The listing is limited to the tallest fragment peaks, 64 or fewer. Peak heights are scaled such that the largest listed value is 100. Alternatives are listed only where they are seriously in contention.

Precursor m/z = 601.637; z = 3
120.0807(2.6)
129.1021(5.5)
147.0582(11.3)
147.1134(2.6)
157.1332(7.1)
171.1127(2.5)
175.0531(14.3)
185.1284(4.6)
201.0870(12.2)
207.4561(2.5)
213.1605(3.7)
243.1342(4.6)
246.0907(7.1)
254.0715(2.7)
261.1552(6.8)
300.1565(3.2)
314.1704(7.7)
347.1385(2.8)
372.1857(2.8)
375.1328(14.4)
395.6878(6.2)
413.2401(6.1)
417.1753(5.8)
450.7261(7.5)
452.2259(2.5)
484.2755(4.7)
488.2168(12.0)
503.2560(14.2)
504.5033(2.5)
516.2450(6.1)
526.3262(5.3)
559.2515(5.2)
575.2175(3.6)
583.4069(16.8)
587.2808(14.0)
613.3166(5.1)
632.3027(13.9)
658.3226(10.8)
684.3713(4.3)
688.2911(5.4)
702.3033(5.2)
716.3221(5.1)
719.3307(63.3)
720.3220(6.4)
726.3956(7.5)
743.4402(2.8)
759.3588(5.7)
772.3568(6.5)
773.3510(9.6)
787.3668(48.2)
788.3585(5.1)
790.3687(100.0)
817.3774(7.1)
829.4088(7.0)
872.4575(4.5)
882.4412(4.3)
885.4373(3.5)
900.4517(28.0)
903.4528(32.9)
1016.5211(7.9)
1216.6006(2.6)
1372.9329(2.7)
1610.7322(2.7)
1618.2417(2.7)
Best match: ACAEIVAELIASENQNK
Confidence: 99%
Next best: -
Mods: none
Elemental formula: C75H127N21O28S
Monoisotopic mass: 1801.8880 Da
Share of listed intensity explained: 76%
Bond coverage: 14 of 16
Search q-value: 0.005
From protein: Elongator complex protein 3 (elp3, O14023)
Residues: 13-29
Residues the ladder does not order: A1-C2, N14-Q15
Marked peaks: 129.1021 [y1-H2O] | 147.0582 [a2] | 147.1134 [y1] | 157.1332 [int(IA-CO)] | 171.1127 [int(VA)] | 175.0531 [b2] | 185.1284 [int(IA)] | 201.0870 [int(AE)] | 213.1605 [int(IV)] | 243.1342 [int(EI)] | 246.0907 [b3] | 261.1552 [y2] | 300.1565 [int(VAE)] | 314.1704 [int(AEI)] | 347.1385 [a4] | 372.1857 [y3-NH3] | 375.1328 [b4] | 395.6878 [y7++] | 413.2401 [int(AEIV)] | 452.2259 [y8++] | 488.2168 [b5] | 503.2560 [y4] | 587.2808 [b6] | 632.3027 [y5] | 658.3226 [b7] | 702.3033 [y6-NH3] | 719.3307 [y6] | 772.3568 [y7-H2O] | 787.3668 [b8] | 790.3687 [y7] | 872.4575 [a9] | 882.4412 [b9-H2O] | 885.4373 [y8-H2O] | 900.4517 [b9] | 903.4528 [y8]

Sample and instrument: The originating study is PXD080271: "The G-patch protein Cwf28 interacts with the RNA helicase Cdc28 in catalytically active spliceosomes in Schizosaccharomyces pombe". The sample analysed here came from Schizosaccharomyces pombe. The study asks which proteins associate with the essential fission yeast G-patch protein Cwf28, to place it within the spliceosome. Native Cwf28-containing complexes were isolated by tandem affinity purification from a TAP-tagged strain and identified by LC-MS/MS. Two biological replicates were each measured in technical duplicate, with no control pulldown. The sample: strain: h- cwf28-TAP::KanMX4; genotype: Cwf28 C-terminally TAP-tagged; material: tandem affinity purification eluate from cells; treatment: bait: Cwf28-TAP; medium: YE + 5S, 32 °C; extract: tandem affinity purification, tryptic digest. Proteins were proteolysed with trypsin. How were the spectra acquired? On LTQ Orbitrap Elite, using HCD.